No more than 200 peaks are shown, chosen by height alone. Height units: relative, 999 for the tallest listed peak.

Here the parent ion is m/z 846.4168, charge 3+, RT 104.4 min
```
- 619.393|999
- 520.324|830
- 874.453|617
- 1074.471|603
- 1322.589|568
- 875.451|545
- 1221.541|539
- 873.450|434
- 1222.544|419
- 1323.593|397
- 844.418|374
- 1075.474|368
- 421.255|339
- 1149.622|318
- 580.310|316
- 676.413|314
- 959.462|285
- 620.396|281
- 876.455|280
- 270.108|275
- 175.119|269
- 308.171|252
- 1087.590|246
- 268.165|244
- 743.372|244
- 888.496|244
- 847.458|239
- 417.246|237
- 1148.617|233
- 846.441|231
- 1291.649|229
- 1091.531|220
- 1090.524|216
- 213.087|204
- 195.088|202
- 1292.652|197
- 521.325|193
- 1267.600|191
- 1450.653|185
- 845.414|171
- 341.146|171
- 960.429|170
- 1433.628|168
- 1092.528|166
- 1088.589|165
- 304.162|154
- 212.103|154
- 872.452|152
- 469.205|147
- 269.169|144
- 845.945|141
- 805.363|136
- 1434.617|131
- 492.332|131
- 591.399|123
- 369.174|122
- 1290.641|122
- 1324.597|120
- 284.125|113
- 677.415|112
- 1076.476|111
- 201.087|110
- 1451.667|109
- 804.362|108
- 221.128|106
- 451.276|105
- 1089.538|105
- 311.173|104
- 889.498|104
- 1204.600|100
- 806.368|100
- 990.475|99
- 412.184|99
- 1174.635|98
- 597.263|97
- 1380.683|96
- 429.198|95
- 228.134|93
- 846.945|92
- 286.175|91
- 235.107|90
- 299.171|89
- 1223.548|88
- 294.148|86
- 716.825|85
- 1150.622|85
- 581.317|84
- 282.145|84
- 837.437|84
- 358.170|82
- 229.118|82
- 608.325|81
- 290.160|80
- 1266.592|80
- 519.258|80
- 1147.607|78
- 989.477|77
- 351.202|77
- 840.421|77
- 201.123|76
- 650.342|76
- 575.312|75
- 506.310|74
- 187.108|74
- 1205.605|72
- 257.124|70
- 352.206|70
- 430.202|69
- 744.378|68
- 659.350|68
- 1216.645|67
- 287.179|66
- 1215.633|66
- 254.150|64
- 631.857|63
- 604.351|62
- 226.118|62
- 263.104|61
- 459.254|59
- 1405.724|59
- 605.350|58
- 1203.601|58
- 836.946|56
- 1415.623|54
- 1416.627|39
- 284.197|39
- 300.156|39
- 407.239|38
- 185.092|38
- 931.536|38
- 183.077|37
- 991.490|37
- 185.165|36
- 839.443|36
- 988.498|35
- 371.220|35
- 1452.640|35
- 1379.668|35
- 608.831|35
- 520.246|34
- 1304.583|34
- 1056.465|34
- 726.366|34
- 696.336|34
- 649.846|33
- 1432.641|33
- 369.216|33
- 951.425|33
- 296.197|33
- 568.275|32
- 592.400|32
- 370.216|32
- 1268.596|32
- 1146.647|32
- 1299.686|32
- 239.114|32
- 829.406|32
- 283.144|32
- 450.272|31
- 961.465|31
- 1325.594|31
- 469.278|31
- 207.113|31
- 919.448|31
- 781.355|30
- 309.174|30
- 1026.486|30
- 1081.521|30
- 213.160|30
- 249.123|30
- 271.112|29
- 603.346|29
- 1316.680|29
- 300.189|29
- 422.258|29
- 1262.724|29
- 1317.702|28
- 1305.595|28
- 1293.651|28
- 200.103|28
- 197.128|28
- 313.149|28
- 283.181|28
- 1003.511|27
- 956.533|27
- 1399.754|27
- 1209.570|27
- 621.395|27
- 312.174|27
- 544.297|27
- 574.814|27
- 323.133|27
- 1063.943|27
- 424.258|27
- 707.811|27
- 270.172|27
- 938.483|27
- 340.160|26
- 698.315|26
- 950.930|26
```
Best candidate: HGILVVGPDAQQTFDDTYYLER
P(correct): 99%
Chemical formula: C114H169N29O37 | Protein: Class II aldolase/adducin N-terminal domain-containing protein (NEMVEDRAFT_v1g97774, A7RYC2) | Neutral mass: 2536.229 Da
Matched peaks: b(6) at 619.39; b(5) at 520.32; y(8) at 1074.47; y(10) at 1322.59; y(9) at 1221.54; y(9) isotope at 1222.54; y(10) isotope at 1323.59; y(6) at 844.42; y(8) isotope at 1075.47; b(4) at 421.26; y(4) at 580.31; b(7) at 676.41; b(6) isotope at 620.40; int GPD at 270.11; y(1) at 175.12; b(3) at 308.17; b(11) at 1087.59; y(5) at 743.37; b(9) at 888.50; y(3) at 417.25; int PD at 213.09; b(2) at 195.09; b(5) isotope at 521.33; y(11) at 1450.65; y(6) isotope at 845.41; int GPDA at 341.15; y(11)-NH3 at 1433.63; b(11) isotope at 1088.59; y(2) at 304.16; a(5) at 492.33; a(6) at 591.40; int VGPD at 369.17; y(10) 2nd isotope at 1324.60; int PDA at 284.13; b(7) isotope at 677.42; y(8) 2nd isotope at 1076.48; y(11) isotope at 1451.67; int TF-CO at 221.13; b(9) isotope at 889.50; int PDAQ at 412.18; int FD-CO at 235.11; y(9) 2nd isotope at 1223.55; y(11)-H2O^2+ at 716.83; y(4) isotope at 581.32; y(4)-NH3^2+ at 282.15; int QQT at 358.17; b(12)^2+ at 608.33; b(3)-H2O at 290.16; prec-H2O^3+ at 840.42; b(13)-NH3^2+ at 650.34; int QQ at 257.12; y(5) isotope at 744.38; int VGP at 254.15; int FD at 263.10; int GIL at 284.20; int PD-CO at 185.09; int LV-CO at 185.17; b(12)^2+ isotope at 608.83; y(10)-H2O at 1304.58; y(8)-H2O at 1056.47; b(13)-H2O^2+ at 649.85; y(11)-H2O at 1432.64; y(16)-H2O^2+ isotope at 951.43; a(6) isotope at 592.40; y(10) 3rd isotope at 1325.59; b(3) isotope at 309.17; int LV at 213.16; int TF at 249.12; int GPD isotope at 271.11; b(4) isotope at 422.26; y(10)-H2O isotope at 1305.60; int AQ at 200.10; b(6) 2nd isotope at 621.40; b(11)^2+ at 544.30; int QQT-H2O at 340.16; y(16)-H2O^2+ at 950.93

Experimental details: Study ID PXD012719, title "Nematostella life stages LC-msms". This one is from Nematostella vectensis. Protease: trypsin. Acquisition details: instrument Q Exactive, fragmentation HCD.